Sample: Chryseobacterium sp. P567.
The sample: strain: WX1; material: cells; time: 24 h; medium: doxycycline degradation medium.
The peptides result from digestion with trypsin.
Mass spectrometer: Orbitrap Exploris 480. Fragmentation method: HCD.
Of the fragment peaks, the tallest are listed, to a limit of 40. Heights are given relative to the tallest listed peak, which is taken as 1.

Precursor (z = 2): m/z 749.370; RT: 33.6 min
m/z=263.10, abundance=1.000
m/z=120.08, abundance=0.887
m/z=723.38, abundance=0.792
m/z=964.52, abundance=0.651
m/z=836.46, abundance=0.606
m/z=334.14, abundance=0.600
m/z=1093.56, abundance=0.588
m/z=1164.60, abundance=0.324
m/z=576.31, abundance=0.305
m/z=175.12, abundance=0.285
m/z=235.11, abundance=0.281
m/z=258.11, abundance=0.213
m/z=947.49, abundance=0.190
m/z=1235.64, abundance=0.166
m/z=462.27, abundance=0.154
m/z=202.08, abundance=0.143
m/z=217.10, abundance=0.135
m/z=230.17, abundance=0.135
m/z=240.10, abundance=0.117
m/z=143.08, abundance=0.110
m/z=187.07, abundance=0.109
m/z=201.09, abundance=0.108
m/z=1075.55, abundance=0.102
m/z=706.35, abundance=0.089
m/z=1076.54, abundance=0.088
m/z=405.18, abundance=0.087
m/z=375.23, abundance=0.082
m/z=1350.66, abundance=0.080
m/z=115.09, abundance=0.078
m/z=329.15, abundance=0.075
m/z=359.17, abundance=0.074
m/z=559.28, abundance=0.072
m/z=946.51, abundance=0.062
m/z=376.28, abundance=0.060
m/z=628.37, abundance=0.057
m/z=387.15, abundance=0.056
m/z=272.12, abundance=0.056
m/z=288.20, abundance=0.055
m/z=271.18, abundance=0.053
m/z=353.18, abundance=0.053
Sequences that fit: {"FDAAEQLFNSSIR": "99%"}
Formula: C66H100N18O22
Source protein: Taurine catabolism dioxygenase TauD (EU348_10555, A0A411DMK7)
Residues whose order the peaks leave open: none
Annotated peaks: y1 175.12, y2 288.20, y3 375.23, y4 462.27, y5 576.31, y6 723.38, y7 836.46, y8 964.52, y9 1093.56, y10 1164.60, y11 1235.64, y12 1350.66, b2 263.10, b3 334.14, b4 405.18, y2-NH3 271.18, y5-NH3 559.28, y6-NH3 706.35, y8-H2O 946.51, y8-NH3 947.49, y9-H2O 1075.55, y9-NH3 1076.54, a2 235.11, internal-AA-CO 115.09, internal-AA 143.08, internal-DA 187.07, internal-AE 201.09, internal-EQ-H2O 240.10, internal-EQ 258.11, internal-AAE 272.12, internal-AEQ 329.15, internal-DAAE 387.15, imm F 120.08